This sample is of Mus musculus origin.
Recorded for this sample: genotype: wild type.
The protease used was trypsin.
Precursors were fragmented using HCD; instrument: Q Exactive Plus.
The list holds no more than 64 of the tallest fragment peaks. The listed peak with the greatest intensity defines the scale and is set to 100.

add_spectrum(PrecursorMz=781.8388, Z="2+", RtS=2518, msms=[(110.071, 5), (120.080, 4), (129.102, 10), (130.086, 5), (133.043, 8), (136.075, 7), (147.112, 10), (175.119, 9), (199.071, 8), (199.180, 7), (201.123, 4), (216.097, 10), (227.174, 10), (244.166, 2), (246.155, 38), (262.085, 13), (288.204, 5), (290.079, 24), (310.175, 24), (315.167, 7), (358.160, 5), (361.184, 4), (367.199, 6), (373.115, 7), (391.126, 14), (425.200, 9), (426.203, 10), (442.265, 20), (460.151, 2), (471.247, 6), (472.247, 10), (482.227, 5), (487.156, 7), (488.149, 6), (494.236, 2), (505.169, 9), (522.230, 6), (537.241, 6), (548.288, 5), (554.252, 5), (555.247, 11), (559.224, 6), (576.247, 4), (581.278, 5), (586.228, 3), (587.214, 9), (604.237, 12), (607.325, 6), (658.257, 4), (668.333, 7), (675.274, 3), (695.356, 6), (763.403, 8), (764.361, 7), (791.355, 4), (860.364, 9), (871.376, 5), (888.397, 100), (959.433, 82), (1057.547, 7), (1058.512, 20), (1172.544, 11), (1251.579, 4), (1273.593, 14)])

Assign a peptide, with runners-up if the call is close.
C[Carbamidomethyl]ETNVAPNC[Carbamidomethyl]GVDAR
Posterior probability: 99%

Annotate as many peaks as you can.
y(1) +R (175.119), y(2) +A (246.155), y(3) +D (361.184), y(8) (888.397), y(9) +A (959.433), y(11) +NV (1172.544), y(12) +T (1273.593), b(2) +C[Carbamidomethyl]E (290.079), b(3) +T (391.126), b(4) +N (505.169), b(5) +V (604.237), b(6) +A (675.274), y(8)-NH3 (871.376), b(3)-H2O (373.115), b(4)-H2O (487.156), b(5)-H2O (586.228), b(5)-NH3 (587.214), a(1) (133.043), a(2) (262.085), a(5) (576.247), int TN (216.097), int TNV (315.167)

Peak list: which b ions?
b2, b3, b4, b5 and b6.

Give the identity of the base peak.
m/z 888.397, ion y(8), the last 8 residues (PNCGVDAR), charge 1+.

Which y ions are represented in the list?
y1, y2, y3, y8, y9, y11 and y12.